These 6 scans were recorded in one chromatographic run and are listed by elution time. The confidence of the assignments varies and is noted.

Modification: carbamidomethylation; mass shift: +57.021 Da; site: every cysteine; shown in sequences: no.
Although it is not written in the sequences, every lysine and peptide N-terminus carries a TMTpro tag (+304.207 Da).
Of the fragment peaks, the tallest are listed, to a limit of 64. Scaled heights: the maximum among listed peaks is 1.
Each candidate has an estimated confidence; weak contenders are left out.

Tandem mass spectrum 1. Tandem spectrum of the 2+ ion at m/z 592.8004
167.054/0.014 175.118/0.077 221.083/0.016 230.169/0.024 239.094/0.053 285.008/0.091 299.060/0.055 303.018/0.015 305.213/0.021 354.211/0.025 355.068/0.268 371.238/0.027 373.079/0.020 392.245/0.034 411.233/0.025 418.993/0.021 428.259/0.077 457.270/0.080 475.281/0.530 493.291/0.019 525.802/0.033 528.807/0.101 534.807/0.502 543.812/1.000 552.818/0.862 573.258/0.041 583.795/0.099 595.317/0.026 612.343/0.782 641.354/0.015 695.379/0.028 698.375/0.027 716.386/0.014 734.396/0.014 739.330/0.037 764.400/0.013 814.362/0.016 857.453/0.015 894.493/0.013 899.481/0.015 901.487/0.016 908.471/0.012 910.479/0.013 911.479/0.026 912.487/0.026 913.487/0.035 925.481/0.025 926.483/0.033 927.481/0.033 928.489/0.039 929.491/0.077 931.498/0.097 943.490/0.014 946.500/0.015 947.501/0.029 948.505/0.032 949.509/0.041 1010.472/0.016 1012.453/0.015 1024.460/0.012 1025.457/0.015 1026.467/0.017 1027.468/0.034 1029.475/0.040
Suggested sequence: ST(ph)PSGPVR - high, 98%
Modifications: phosphorylation on T2 | Chemical formula: C41[13C]7H83N12[15N]2O18P | Share of listed intensity explained: 49%
Fragment assignments: 175.118: y(1); 305.213: whole tag; 354.211: y(3)-NH3; 371.238: y(3); 392.245: b(1); 411.233: y(4)-NH3; 428.259: y(4); 475.281: b(2)-H3PO4; 543.812: precursor-H3PO4++; 573.258: b(2); 583.795: precursor-H2O++; 595.317: y(6)-NH3; 612.343: y(6); 695.379: y(7)-H3PO4; 716.386: b(5)-H3PO4; 739.330: b(4)-H2O; 814.362: b(5)

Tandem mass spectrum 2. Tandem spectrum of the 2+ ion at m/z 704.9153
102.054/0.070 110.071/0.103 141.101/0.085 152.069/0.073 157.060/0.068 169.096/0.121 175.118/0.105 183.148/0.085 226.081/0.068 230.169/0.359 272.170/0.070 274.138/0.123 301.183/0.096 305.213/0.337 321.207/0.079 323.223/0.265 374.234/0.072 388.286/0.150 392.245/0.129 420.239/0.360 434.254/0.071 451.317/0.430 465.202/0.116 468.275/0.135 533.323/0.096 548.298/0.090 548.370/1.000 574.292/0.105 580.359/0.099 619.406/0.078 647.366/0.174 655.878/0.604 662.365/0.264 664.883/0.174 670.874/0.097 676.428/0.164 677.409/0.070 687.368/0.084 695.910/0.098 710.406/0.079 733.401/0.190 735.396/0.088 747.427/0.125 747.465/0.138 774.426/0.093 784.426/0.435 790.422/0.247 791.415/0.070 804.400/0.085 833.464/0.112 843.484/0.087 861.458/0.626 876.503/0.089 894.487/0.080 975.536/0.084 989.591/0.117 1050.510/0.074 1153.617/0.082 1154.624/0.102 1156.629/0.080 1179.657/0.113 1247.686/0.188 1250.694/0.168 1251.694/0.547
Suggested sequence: DLEAGAPK - high, 99%
Modifications: only the fixed ones | Chemical formula: C50[13C]14H107N11[15N]4O19 | Share of listed intensity explained: 43%
Fragment assignments: 102.054: E immonium; 305.213: whole tag; 374.234: y(5)++; 392.245: a(1); 420.239: b(1); 451.317: y(1); 533.323: b(2); 548.370: y(2); 619.406: y(3); 662.365: b(3); 676.428: y(4); 695.910: precursor-H2O++; 733.401: b(4); 747.465: y(5); 790.422: b(5); 833.464: a(6); 861.458: b(6); 876.503: y(6); 989.591: y(7)

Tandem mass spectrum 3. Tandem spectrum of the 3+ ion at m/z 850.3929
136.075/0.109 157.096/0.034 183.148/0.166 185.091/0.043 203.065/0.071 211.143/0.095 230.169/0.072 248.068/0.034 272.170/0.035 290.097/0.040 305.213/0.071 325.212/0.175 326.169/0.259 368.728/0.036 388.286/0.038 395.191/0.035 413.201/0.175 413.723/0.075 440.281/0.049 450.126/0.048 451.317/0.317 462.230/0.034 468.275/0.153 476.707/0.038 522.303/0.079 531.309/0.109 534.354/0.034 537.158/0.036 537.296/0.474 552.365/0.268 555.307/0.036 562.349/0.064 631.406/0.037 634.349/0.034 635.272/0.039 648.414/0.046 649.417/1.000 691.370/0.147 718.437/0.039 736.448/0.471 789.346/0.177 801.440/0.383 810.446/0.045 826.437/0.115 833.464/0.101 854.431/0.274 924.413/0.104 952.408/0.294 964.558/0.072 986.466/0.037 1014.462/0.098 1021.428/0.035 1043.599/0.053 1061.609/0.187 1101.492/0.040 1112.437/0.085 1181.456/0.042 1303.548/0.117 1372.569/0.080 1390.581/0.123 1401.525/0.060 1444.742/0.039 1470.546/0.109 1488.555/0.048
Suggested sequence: YS(ph)PGYCSSDSPLDSPTK - high, 99%
Modifications: phosphorylation on S2 | Chemical formula: C95[13C]14H168N21[15N]4O40PS | Share of listed intensity explained: 84%
Fragment assignments: 136.075: Y immonium; 157.096: int(SP-CO); 183.148: int(PL-CO); 185.091: int(SP); 203.065: int(SD); 211.143: int(PL); 248.068: int(CS); 290.097: int(SSD); 305.213: whole tag; 325.212: y(3)++; 326.169: int(PLD); 368.728: y(4)++; 413.201: int(DSPL); 440.281: a(1); 450.126: int(CSSD); 451.317: y(1); 468.275: b(1); 522.303: y(7)-H2O++; 531.309: y(7)++; 534.354: y(2)-H2O; 537.296: b(2)-H3PO4; 552.365: y(2); 631.406: y(3)-H2O; 634.349: b(3)-H3PO4; 635.272: b(2); 649.417: y(3); 691.370: b(4)-H3PO4; 718.437: y(4)-H2O; 736.448: y(4); 789.346: b(4); 833.464: y(5)-H2O; 854.431: b(5)-H3PO4; 924.413: a(5); 952.408: b(5); 964.558: y(6); 1014.462: b(6)-H3PO4; 1043.599: y(7)-H2O; 1061.609: y(7); 1101.492: b(7)-H3PO4; 1112.437: b(6); 1181.456: b(7)-H2O; 1303.548: b(9)-H3PO4; 1390.581: b(10)-H3PO4; 1401.525: b(9); 1470.546: b(10)-H2O; 1488.555: b(10)

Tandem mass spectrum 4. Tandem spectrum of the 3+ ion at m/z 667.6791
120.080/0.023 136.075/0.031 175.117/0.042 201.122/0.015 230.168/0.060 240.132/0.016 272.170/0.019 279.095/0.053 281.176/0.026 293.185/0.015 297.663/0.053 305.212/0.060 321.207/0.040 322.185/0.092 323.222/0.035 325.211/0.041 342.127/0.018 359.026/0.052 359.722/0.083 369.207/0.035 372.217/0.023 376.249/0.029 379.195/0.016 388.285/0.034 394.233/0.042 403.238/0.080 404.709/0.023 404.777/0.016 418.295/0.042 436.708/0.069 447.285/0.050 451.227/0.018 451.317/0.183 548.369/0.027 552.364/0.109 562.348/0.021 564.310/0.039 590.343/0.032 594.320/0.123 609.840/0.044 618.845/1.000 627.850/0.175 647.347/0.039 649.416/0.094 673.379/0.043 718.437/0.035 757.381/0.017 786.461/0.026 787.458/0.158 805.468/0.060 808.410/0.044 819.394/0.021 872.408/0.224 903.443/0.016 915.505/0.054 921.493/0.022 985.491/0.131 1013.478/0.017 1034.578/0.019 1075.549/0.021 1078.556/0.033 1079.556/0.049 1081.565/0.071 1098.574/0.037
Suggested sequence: AAM(ox)YDIISS(ph)PTK - high, 98%
Modifications: oxidation on M3 and phosphorylation on S9 | Chemical formula: C73[13C]14H144N15[15N]4O29PS | Share of listed intensity explained: 35%
Fragment assignments: 136.075: Y immonium; 305.212: whole tag; 325.211: y(3)++; 359.722: y(4)-H3PO4++; 376.249: b(1); 403.238: y(5)-H3PO4++; 447.285: b(2); 451.317: y(1); 552.364: y(2); 594.320: b(3); 649.416: y(3); 718.437: y(4)-H3PO4; 757.381: b(4); 805.468: y(5)-H3PO4; 808.410: b(5)-CH4SO; 872.408: b(5); 903.443: y(5); 921.493: b(6)-CH4SO; 985.491: b(6); 1034.578: b(7)-CH4SO; 1098.574: b(7)

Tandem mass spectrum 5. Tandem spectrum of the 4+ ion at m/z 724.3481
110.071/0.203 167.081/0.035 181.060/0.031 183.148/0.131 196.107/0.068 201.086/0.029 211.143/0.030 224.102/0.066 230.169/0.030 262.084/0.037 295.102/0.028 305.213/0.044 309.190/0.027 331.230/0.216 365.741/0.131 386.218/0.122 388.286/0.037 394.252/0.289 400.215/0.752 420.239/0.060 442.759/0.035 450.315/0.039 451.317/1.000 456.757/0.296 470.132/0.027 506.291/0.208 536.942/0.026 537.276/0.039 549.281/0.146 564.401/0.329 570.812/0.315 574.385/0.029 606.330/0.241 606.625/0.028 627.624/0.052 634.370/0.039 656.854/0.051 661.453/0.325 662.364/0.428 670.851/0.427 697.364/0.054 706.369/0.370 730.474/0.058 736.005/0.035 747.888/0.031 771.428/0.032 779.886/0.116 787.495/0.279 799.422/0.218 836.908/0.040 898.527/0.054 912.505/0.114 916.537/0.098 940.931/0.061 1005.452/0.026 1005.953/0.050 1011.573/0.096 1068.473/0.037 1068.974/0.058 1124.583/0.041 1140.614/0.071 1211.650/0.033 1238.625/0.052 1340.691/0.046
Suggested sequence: no reliable match

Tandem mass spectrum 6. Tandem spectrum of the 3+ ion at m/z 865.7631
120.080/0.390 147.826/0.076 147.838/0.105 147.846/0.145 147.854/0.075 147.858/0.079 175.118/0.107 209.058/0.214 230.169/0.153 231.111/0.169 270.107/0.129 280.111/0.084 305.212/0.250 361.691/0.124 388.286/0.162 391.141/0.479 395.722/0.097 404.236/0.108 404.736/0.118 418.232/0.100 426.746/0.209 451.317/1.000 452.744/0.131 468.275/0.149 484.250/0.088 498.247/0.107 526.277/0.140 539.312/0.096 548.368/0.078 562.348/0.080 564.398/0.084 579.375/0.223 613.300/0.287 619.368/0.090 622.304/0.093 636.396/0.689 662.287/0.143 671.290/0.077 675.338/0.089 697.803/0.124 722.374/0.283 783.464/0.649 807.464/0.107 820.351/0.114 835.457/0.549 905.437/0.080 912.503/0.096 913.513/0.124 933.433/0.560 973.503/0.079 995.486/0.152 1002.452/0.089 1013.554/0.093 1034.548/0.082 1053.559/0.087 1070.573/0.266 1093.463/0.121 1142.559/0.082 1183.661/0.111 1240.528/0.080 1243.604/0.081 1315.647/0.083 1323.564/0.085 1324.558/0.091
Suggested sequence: YAS(ph)NICFTALGTEFGQK - high, 99%
Modifications: phosphorylation on S3 | Chemical formula: C101[13C]14H178N23[15N]4O36PS | Share of listed intensity explained: 57%
Fragment assignments: 120.080: F immonium; 305.212: whole tag; 451.317: y(1); 468.275: b(1); 539.312: b(2); 562.348: y(2)-NH3; 579.375: y(2); 619.368: y(3)-NH3; 636.396: y(3); 722.374: b(4)-H3PO4; 783.464: y(4); 820.351: b(4); 835.457: b(5)-H3PO4; 905.437: a(5); 912.503: y(5); 933.433: b(5); 995.486: b(6)-H3PO4; 1013.554: y(6); 1070.573: y(7); 1093.463: b(6); 1142.559: b(7)-H3PO4; 1183.661: y(8); 1240.528: b(7); 1243.604: b(8)-H3PO4; 1323.564: b(8)-H2O; 1324.558: b(8)-NH3

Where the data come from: Conditions of this sample: fraction: 6. Enzyme used for proteolysis: trypsin. The spectra were recorded with HCD fragmentation.